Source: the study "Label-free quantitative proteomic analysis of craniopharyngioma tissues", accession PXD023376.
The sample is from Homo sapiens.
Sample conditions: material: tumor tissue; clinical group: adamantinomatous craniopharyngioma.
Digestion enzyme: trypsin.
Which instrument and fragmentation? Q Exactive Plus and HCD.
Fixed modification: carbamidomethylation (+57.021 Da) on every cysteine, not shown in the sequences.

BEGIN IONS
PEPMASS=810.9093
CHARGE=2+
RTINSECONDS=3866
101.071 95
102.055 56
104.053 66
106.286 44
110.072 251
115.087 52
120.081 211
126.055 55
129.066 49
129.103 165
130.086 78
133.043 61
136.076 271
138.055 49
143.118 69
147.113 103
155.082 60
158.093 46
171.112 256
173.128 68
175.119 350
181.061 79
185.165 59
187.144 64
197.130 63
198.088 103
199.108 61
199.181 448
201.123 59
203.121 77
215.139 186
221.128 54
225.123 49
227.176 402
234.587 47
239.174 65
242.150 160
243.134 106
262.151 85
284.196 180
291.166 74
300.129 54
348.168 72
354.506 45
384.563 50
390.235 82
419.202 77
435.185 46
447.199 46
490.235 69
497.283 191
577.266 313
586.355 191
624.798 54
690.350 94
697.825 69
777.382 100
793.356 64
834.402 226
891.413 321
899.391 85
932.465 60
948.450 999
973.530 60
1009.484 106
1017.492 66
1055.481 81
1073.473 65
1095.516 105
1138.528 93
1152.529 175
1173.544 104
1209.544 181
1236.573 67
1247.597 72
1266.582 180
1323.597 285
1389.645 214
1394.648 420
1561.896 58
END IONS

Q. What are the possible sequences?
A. LLAGGGGFGGGSLSGGGGSR (99%)

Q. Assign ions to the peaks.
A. 101.071 internal AG-CO; 120.081 immonium F; 129.066 internal AG; 158.093 y1-NH3; 173.128 internal SL-CO; 175.119 y1; 199.181 a2; 201.123 internal SL; 227.176 b2; 242.150 internal LAG; 262.151 y2; 490.235 y6; 577.266 y7; 624.798 y16-H2O 2+; 690.350 y8; 697.825 y18 2+; 777.382 y9; 834.402 y10; 891.413 y11; 948.450 y12; 1095.516 y13; 1152.529 y14; 1209.544 y15; 1266.582 y16; 1323.597 y17; 1394.648 y18

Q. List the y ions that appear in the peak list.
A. y1, y2, y6, y7, y8, y9, y10, y11, y12, y13, y14, y15, y16, y17 and y18.

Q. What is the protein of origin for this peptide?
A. Keratin, type I cytoskeletal 15 (KRT15, P19012), residues 23 to 42.

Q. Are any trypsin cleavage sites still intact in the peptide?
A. No.